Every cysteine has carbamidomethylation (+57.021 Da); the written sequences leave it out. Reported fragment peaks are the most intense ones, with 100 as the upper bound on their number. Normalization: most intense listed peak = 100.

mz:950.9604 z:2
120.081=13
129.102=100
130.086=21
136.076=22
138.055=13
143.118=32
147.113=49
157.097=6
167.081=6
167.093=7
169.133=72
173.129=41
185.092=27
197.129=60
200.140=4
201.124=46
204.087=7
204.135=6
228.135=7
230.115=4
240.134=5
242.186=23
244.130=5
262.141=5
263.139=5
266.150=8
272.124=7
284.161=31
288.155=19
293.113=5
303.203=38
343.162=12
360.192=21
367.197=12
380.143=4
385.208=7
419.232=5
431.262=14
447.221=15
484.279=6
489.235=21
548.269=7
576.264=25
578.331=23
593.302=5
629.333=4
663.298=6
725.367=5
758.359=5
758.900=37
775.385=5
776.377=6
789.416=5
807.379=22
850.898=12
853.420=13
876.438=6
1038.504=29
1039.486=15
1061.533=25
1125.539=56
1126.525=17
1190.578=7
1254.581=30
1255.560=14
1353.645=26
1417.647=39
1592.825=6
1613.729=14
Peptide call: SLSPVYESGQQM[Oxidation]FQGVK
Confidence in the match: 0.99
Formula: C83H129N21O28S; Calculated mass: 1899.9037 Da; Error: +1.4 ppm; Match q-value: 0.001; Measured neutral mass: 1899.906 Da; Termini: one end was not made by the enzyme; Order not fixed by the main ion series: S1-L2, G9-Q10, G15-V16
Matched peaks: 120.081 is imm F; 129.102 is y1-H2O; 130.086 is y1-NH3; 136.076 is imm Y; 147.113 is y1; 157.097 is internal-GV; 167.081 is internal-SP-H2O; 169.133 is internal-PV-CO; 173.129 is a2; 185.092 is internal-SP; 197.129 is internal-PV; 201.124 is b2; 263.139 is internal-VY; 266.150 is internal-SPV-H2O; 284.161 is internal-SPV; 288.155 is b3; 293.113 is internal-YE; 303.203 is y3; 360.192 is internal-PVY; 367.197 is b4-H2O; 380.143 is internal-YES; 385.208 is b4; 431.262 is y4; 447.221 is internal-SPVY; 484.279 is b5; 489.235 is internal-PVYE; 576.264 is internal-PVYES; 578.331 is y5; 629.333 is b6-H2O; 725.367 is y6; 775.385 is y14-CH4SO^2; 776.377 is b7; 807.379 is y14^2; 850.898 is y15^2; 853.420 is y7; 1038.504 is y9; 1061.533 is y10-CH4SO; 1125.539 is y10; 1190.578 is y11-CH4SO; 1254.581 is y11; 1353.645 is y12-CH4SO; 1417.647 is y12

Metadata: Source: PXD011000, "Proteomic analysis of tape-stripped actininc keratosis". The sample was taken from Homo sapiens. Sample conditions: material: skin stratum corneum (tape strip); clinical group: normal skin. Digestion protease: trypsin. Measured on Q Exactive (HCD).